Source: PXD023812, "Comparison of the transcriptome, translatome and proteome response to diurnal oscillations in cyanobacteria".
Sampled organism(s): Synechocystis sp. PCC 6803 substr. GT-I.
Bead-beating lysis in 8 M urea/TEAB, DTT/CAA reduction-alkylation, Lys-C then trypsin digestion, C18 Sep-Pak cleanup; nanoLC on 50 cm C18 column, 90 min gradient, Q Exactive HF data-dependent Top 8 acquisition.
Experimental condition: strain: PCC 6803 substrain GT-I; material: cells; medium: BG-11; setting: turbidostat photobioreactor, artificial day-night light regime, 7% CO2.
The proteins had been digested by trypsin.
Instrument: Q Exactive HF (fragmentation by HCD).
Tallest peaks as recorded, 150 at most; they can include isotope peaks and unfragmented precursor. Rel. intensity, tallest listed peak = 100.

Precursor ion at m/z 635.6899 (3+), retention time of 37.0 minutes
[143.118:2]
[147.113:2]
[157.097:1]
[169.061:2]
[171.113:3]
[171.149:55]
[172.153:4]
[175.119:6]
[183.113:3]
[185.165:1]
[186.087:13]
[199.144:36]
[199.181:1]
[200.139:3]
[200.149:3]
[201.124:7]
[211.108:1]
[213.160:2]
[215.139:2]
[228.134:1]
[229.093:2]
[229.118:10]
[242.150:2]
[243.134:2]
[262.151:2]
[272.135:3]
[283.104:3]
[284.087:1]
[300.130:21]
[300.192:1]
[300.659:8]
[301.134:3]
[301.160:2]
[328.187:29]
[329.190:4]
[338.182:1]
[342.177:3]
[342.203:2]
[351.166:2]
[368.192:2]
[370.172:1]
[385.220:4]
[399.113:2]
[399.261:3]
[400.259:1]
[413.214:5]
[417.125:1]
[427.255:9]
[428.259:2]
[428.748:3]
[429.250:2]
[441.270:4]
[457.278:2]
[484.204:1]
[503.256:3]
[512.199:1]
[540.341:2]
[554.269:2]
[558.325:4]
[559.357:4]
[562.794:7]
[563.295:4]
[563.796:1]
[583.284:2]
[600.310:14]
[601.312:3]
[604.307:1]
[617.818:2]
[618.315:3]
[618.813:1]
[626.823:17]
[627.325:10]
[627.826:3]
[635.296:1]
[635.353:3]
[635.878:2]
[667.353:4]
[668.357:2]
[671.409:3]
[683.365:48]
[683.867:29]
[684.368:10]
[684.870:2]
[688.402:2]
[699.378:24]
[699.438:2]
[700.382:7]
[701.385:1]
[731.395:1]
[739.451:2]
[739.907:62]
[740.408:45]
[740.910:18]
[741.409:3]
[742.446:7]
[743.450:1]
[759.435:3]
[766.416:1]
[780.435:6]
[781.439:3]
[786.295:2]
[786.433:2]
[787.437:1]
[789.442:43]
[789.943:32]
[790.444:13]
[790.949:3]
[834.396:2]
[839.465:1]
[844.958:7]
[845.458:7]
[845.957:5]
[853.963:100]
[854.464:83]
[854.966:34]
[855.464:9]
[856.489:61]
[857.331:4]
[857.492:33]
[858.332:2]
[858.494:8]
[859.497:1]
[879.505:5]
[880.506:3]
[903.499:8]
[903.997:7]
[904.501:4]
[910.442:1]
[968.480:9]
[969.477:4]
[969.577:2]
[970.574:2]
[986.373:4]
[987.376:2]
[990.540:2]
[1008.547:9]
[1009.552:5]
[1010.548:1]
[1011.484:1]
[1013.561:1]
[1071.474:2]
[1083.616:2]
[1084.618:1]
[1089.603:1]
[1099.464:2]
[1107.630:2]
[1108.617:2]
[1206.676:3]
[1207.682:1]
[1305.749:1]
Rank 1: VVEVIIQRPGDVPGSPSR, probability 99%
Explained intensity: 74%; Bonds covered: 13 of 17; Organism: Synechocystis sp.; Measured neutral mass: 1904.048 Da; Residues the ladder does not order: P9-D11, G14-P16
Peak labels: y16^2 853.963, y16^2 isotope 854.464, y14^2 739.907, a2 171.149, y13^2 683.365, y14^2 isotope 740.408, y15^2 789.442, b2 199.144, y16^2 2nd isotope 854.966, y15^2 isotope 789.943, b3 328.187, y13^2 isotope 683.867, y7 699.378, y14^2 2nd isotope 740.910, y12^2 626.823, y6 600.310, y15^2 2nd isotope 790.444, y12^2 isotope 627.325, y13^2 2nd isotope 684.368, int VE 229.118, y10 968.480, b4 427.255, y16^2 3rd isotope 855.464, y17^2 903.499, y6^2 300.659, y11^2 562.794, int VE-CO 201.124, y16-H2O^2 isotope 845.458, y17^2 isotope 903.997, y16-H2O^2 844.958, y7 isotope 700.382, y15-H2O^2 780.435, y1 175.119, y16-H2O^2 2nd isotope 845.957, y17^2 2nd isotope 904.501, y11^2 isotope 563.295, a2 isotope 172.153, b3 isotope 329.190, y10 isotope 969.477, int VEVI 441.270, y6 isotope 601.312, y12^2 2nd isotope 627.826, y14^2 3rd isotope 741.409, y12-NH3^2 618.315, a4 399.261, y3-NH3 342.177, y15^2 3rd isotope 790.949, b2 isotope 200.149, b11 1206.676, y5 503.256, y6^2 isotope 301.160, b5 540.341, b4 isotope 428.259, int EVI 342.203, y13^2 3rd isotope 684.870, y12-H2O^2 617.818, y6-NH3 583.284, y2 262.151, int IQ 242.150, int VI 213.160, int VI-CO 185.165, b11 isotope 1207.682, y14-NH3^2 731.395, int VE-H2O 211.108, y7 2nd isotope 701.385, y12-NH3^2 isotope 618.813, a3 300.192, y11^2 2nd isotope 563.796, b12 1305.749
Apparently also in the isolation window: EGDDIAITGPVGK (2+, m/z 636.33): y1 147.113, b4 417.125, y5 457.278, y6 558.325, y7 671.409, y8 742.446